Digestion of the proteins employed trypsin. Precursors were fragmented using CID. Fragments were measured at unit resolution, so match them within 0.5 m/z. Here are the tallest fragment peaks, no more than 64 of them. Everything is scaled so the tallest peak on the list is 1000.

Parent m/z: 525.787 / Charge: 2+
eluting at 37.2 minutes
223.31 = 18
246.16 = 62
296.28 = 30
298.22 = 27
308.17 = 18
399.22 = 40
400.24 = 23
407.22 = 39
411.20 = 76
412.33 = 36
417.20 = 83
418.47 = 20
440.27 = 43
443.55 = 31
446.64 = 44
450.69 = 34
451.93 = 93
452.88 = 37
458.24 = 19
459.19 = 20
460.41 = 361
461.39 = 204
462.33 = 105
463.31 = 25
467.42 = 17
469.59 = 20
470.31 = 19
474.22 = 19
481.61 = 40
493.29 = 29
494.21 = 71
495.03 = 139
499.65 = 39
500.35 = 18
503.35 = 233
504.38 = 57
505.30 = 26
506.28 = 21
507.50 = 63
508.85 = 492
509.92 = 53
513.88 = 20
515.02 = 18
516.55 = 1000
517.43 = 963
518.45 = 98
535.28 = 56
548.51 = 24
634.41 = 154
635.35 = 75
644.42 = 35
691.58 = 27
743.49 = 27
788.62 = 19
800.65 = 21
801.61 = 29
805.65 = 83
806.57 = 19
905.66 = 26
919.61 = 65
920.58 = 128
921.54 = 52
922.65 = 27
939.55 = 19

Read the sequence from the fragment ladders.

Given a precursor m/z of 525.787 and a charge of 2+, the neutral mass equals 1049.559 Da.

y-ion ladder, read starting at the C-terminus, from H2O plus a proton (19.018):
y2 246.16: +227.14 = possibly A + R, or K/Q + V, or L/I + N
y4 417.20: +171.04 = possibly G + N
y6 644.42: +227.22 = possibly A + R, or K/Q + V, or L/I + N
y7 743.49: +99.07 = V
Last y ion to whole peptide (MH+): 307.08 = an open gap

b ions read from the N-terminal end; the starting point is a proton (1.007):
b 407.22: +406.21 = an open gap
b 535.28: +128.06 = K/Q
b 634.41: +99.13 = V
b 691.58: +57.17 = G
b 805.65: +114.07 = N
b 919.61: +113.96 = N
MH+ minus water minus the last b ion: 112.95 = L/I

Result: <gap 307.08>V(K/Q)VGNNL, incomplete where a mass is shown. Mass does not tell L from I, so L stands for either.

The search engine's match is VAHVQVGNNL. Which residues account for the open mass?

The gap of 307.08 is VAH, calculated 307.164.
The whole peptide comes to 1049.562 Da, against 1049.559 measured.

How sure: 99%
Annotated peaks:
m/z 460.41: b9 2+
m/z 634.41: b6
m/z 417.20: y4
m/z 805.65: b8
m/z 635.35: b6 iso1
m/z 919.61: b9
m/z 246.16: y2
m/z 535.28: b5
m/z 399.22: y4-H2O
m/z 407.22: b4
m/z 644.42: y6
m/z 743.49: y7
m/z 691.58: b7
m/z 806.57: b8 iso1